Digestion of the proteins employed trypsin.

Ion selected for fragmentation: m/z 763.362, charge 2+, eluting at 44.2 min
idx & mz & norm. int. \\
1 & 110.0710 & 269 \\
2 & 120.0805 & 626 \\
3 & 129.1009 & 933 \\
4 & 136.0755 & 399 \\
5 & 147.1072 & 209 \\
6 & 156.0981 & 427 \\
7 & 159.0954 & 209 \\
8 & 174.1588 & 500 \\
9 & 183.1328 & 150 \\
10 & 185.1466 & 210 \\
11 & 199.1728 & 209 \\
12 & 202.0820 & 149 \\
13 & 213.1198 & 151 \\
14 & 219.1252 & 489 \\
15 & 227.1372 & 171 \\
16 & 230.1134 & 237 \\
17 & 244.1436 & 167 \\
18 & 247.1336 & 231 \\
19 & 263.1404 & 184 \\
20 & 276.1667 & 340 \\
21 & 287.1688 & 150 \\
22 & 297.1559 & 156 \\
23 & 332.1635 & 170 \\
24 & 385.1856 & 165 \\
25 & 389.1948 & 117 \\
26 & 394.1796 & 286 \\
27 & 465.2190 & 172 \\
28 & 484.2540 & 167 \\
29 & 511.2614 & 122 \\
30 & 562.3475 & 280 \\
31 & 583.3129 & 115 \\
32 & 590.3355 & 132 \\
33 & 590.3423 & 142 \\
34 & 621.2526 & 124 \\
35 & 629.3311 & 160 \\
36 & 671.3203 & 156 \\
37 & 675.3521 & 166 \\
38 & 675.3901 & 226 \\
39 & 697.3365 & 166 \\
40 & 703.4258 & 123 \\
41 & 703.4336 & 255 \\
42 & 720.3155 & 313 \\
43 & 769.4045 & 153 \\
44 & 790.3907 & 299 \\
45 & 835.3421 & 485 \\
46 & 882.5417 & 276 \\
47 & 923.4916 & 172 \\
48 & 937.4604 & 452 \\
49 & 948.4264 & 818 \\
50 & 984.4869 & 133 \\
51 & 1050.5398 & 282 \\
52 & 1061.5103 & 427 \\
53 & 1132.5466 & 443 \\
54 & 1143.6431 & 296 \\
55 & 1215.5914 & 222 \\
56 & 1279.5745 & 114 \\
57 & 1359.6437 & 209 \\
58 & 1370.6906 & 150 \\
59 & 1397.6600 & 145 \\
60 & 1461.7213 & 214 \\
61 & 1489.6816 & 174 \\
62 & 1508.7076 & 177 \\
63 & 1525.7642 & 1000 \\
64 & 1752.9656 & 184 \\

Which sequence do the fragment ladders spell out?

The precursor ion (m/z 763.362, charge 2+) has a neutral mass of 1524.709 Da.

y series, C-terminal residue first, counted from water plus a proton (19.018):
y2 276.1667: +257.1489 = possibly E + K, or R + T (order not shown)
y ion 621.2526: +345.0859 = residues left unassigned
y ion 720.3155: +99.0629 = V
y ion 835.3421: +115.0266 = D
y ion 948.4264: +113.0843 = L/I
y ion 1061.5103: +113.0839 = L/I
y ion 1132.5466: +71.0363 = A
y ion 1279.5745: +147.0279 = M(+15.99)
Remaining mass between the last y ion and MH+: 246.14 = possibly F + V (order not shown)

b ladder, starting at 1.007 for a proton, read from the N-terminus:
b ion 394.1796: +393.1723 = residues left unassigned
b ion 465.2190: +71.0394 = A

Partial sequence: [246.14 Da]M[+15.9949]ALLDV[345.0859 Da][257.1489 Da]. L = Leu or Ile.

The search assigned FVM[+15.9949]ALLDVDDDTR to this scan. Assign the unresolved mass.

246.14 Da is FV, whose residues add up to 246.137.
345.0859 Da is DDD, whose residues add up to 345.081.
257.1489 Da is TR, whose residues add up to 257.149.
The peptide's calculated mass is 1524.713 Da.

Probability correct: 99%
What each peak is:
F immonium: 120.0805
y2: 276.1667
M[+15.9949]AL internal: 332.1635
b3: 394.1796
b4: 465.2190
y5: 621.2526
y6: 720.3155
y7: 835.3421
y8: 948.4264
y9: 1061.5103
y10: 1132.5466
y11-CH4SO: 1215.5914
y11: 1279.5745